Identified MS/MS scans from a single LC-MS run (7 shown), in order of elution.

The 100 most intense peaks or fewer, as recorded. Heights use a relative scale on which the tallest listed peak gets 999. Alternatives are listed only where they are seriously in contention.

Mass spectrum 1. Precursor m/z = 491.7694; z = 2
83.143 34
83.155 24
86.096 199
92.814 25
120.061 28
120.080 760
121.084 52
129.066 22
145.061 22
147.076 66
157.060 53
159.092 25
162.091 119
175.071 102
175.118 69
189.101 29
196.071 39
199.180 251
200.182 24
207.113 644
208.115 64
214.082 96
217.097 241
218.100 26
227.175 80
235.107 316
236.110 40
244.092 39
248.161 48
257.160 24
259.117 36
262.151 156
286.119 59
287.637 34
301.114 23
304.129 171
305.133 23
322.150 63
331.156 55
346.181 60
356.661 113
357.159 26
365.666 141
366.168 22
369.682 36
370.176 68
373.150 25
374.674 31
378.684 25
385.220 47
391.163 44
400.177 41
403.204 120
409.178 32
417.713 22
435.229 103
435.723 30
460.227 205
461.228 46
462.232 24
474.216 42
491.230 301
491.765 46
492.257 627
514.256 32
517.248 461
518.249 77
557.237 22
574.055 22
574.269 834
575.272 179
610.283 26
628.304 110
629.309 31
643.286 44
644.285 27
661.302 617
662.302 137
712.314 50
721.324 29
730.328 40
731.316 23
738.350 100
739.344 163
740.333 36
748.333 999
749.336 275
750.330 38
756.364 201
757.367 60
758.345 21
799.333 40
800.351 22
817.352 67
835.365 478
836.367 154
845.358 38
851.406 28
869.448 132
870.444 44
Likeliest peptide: ILQNEHTK - 99%
PTMs: none
Error: -0.1 ppm
Matched intensity: 14%
Fragment ions:
248.16,y2
385.22,y3
514.26,y4
628.30,y5
756.36,y6
378.68,y6++
869.45,y7
435.23,y7++
227.18,b2
738.35,y6-H2O
739.34,y6-NH3
369.68,y6-H2O++
370.18,y6-NH3++
199.18,a2
86.10,Imm-L/I
200.18,a2 iso1
629.31,y5 iso1
757.37,y6 iso1
870.44,y7 iso1
Probably mixed in: FSSSGGGGGGGR/2 at m/z 491.72, with y1 175.12, b2 235.11, y4 346.18, y5 403.20, y6 460.23, y7 517.25, y8 574.27, y9 661.30, y10 748.33, y11 835.37

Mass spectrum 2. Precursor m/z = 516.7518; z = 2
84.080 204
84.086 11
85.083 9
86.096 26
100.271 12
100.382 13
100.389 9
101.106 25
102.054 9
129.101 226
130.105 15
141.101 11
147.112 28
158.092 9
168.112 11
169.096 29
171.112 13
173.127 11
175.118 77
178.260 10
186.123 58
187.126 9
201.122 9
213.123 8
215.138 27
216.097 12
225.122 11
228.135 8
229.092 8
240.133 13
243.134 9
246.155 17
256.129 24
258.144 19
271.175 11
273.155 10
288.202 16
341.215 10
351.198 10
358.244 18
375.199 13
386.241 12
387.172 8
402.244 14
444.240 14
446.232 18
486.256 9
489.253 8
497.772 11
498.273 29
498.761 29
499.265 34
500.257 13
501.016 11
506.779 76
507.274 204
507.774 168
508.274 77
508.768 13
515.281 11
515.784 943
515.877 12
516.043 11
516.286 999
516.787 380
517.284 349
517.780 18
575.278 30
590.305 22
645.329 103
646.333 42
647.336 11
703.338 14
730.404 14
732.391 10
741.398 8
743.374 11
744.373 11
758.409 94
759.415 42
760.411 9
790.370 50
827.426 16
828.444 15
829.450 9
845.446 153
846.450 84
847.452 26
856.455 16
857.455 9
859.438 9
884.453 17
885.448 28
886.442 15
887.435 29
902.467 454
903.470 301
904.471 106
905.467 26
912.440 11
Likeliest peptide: ELSQEAEAR - 90%
PTMs: none
Error: +0.7 ppm
Matched intensity: 5%
Fragment ions:
175.12,y1
246.16,y2
375.20,y3
446.23,y4
575.28,y5
703.34,y6
790.37,y7
243.13,b2
158.09,y1-NH3
387.17,y7-NH3++
885.45,y8-H2O
225.12,b2-H2O
102.05,a1
215.14,a2
86.10,Imm-L/I

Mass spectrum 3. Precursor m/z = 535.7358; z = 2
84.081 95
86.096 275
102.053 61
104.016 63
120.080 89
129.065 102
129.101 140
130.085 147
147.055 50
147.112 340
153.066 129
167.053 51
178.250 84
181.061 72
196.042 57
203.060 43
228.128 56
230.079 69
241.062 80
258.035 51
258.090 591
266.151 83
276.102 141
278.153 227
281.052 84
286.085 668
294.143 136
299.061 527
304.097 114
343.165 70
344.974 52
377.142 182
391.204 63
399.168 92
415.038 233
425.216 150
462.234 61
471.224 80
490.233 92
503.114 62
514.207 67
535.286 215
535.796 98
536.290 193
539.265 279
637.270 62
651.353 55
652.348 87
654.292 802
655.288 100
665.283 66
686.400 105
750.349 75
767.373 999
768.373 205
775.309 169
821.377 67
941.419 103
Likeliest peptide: EC[+71.0371]LDNFMK - 90%
Fragment ions:
147.11,y1
278.15,y2
425.22,y3
539.27,y4
654.29,y5
767.37,y6
941.42,y7
304.10,b2
129.10,y1-H2O
130.09,y1-NH3
637.27,y5-NH3
750.35,y6-NH3
286.09,b2-H2O
399.17,b3-H2O
775.31,b6-H2O
102.05,a1
276.10,a2
230.08,internal DN
377.14,internal DNF
84.08,Imm-K-NH3
86.10,Imm-L/I
120.08,Imm-F
768.37,y6 iso1

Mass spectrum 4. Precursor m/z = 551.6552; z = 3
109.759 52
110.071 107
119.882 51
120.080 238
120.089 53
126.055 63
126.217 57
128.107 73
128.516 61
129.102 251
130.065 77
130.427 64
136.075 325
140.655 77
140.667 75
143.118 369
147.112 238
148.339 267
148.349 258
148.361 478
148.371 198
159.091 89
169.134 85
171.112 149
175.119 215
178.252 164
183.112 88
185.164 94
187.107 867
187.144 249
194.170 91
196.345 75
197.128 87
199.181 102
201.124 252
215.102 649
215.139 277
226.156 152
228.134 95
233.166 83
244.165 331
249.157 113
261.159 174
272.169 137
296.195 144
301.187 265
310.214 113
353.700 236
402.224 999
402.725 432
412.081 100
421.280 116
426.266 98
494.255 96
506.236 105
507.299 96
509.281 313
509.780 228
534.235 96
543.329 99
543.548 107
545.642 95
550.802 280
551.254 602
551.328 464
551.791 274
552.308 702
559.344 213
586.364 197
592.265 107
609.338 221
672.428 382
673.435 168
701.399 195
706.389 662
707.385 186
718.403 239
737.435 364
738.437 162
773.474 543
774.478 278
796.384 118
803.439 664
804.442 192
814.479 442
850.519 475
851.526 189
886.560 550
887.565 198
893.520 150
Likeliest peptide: KPGFPPLLPPSYIAR - 90%
PTMs: none
Error: -0.7 ppm
Matched intensity: 29%
Fragment ions:
175.12,y1
609.34,y5
706.39,y6
353.70,y6++
803.44,y7
402.22,y7++
226.16,b2
737.44,b7
850.52,b8
509.28,b5-H2O
545.64,precursor-H2O+++
421.28,internal PPLL
120.08,Imm-F
136.08,Imm-Y
402.73,y7++ iso1
738.44,b7 iso1
804.44,y7 iso1
851.53,b8 iso1

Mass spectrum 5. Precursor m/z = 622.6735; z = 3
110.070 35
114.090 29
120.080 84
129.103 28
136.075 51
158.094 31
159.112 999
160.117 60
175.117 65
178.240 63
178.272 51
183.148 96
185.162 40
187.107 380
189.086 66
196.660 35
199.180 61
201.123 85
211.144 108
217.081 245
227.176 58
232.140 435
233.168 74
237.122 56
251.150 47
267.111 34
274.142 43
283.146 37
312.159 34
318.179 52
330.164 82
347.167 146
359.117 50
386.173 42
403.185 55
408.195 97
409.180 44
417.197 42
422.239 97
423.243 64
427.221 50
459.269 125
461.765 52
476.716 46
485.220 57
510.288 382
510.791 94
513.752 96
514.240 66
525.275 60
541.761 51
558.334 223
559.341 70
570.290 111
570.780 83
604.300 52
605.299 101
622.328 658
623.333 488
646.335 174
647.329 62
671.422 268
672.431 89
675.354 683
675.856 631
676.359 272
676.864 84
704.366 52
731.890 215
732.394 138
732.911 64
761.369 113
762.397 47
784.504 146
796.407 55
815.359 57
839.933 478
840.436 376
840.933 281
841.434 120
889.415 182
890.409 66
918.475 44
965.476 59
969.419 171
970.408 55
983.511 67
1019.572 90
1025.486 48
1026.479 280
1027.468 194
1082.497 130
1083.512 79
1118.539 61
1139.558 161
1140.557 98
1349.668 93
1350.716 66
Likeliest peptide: FLEHC[+71.0371]NPGLILVNLGR - 90%
Fragment ions:
175.12,y1
232.14,y2
459.27,y4
558.33,y5
671.42,y6
784.50,y7
815.36,b6
969.42,b8
485.22,b8++
1082.50,b9
541.76,b9++
704.37,b12++
158.09,y1-NH3
646.34,b11-NH3++
233.17,a2
110.07,Imm-H
120.08,Imm-F
559.34,y5 iso1
672.43,y6 iso1

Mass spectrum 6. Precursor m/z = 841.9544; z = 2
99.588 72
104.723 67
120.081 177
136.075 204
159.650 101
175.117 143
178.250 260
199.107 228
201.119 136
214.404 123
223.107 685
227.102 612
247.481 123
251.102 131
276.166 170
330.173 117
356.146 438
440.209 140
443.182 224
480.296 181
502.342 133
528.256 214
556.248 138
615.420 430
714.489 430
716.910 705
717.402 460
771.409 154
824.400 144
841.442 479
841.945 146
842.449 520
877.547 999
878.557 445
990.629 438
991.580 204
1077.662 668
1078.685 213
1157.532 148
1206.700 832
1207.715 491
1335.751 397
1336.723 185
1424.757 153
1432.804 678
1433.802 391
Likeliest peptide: SYPEESLYVLLITR - 99%
PTMs: none
Error: +0.9 ppm
Matched intensity: 63%
Fragment ions:
175.12,y1
276.17,y2
502.34,y4
615.42,y5
714.49,y6
877.55,y7
990.63,y8
1077.66,y9
1206.70,y10
1335.75,y11
1432.80,y12
716.91,y12++
251.10,b2
223.11,a2
199.11,internal PE-CO
227.10,internal PE
356.15,internal PEE
136.08,Imm-Y
878.56,y7 iso1
1433.80,y12 iso1

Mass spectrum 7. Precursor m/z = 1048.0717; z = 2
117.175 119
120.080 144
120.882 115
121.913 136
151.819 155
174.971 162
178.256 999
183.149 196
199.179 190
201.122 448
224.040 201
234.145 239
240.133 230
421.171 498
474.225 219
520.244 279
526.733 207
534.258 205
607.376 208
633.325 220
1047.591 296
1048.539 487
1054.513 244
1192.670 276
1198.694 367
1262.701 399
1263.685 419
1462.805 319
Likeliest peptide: VTGFDITVASELM(+15.99)AILALSK - 90%
PTMs: oxidation on M13
Error: +0.3 ppm
Matched intensity: 35%
Fragment ions:
234.15,y2
1262.70,y12
1462.81,y14
201.12,b2
520.24,b5
633.33,b6
240.13,b3-H2O
421.17,internal TGFD
120.08,Imm-F

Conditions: Sample conditions: organism: Saccharomyces cerevisiae. Protease: trypsin. For these spectra the fragmentation method was HCD.